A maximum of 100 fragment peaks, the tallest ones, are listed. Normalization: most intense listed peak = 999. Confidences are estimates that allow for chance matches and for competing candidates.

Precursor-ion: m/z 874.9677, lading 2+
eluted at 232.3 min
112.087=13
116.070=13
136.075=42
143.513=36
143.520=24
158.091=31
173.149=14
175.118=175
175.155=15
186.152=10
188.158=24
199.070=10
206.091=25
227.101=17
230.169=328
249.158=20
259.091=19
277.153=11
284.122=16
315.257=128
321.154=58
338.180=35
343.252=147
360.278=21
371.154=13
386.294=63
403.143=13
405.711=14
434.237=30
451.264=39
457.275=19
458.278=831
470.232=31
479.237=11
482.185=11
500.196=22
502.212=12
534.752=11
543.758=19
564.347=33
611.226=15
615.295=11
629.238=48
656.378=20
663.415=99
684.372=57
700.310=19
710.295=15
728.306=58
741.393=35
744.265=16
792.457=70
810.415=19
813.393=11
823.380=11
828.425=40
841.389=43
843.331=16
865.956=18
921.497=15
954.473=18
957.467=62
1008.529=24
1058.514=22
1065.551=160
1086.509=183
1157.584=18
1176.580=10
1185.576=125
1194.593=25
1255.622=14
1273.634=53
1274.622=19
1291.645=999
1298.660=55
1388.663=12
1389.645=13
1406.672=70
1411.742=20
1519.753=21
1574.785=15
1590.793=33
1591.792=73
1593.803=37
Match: [+229.1629]-LDPEGSEEVILYR
ID confidence: 99%
Elemental formula: C75[13C]4H126N17[15N]O26; Theoretical neutral mass: 1747.9195 Da; Mass error: +0.8 ppm; Share of listed intensity explained: 84%; Bonds covered: 12 of 12; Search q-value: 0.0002; From protein: Dynein-1-beta heavy chain, flagellar inner arm I1 complex (DHC10, Q9MBF8); Neutral mass: 1747.921 Da
Peak annotations:
175.118  y1
338.180  y2
451.264  y3
564.347  y4
663.415  y5
792.457  y6
921.497  y7
1008.529  y8
1065.551  y9
1194.593  y10
1291.645  y11
1406.672  y12
343.252  b1
458.278  b2
684.372  b4
741.393  b5
828.425  b6
957.467  b7
1086.509  b8
1185.576  b9
1298.660  b10
1411.742  b11
158.091  y1-NH3
321.154  y2-NH3
434.237  y3-NH3
1176.580  y10-H2O
1273.634  y11-H2O
1274.622  y11-NH3
1388.663  y12-H2O
1389.645  y12-NH3
810.415  b6-H2O
315.257  a1
656.378  a4
1058.514  a8
1157.584  a9
865.956  precursor-H2O 2+
227.101  int. PE
249.158  int. LY-CO
259.091  int. EE
277.153  int. LY
284.122  int. PEG
371.154  int. PEGS
403.143  int. EGSE
500.196  int. PEGSE
629.238  int. PEGSEE
112.087  Imm-R-NH3
136.075  Imm-Y
230.169  whole tag

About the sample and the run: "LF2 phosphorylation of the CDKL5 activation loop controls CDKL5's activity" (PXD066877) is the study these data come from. Sampled organism(s): Chlamydomonas reinhardtii. Sample details: method: TMT 6-plex, Q Exactive Plus. Enzyme used for proteolysis: trypsin. Peptide fragmentation: HCD.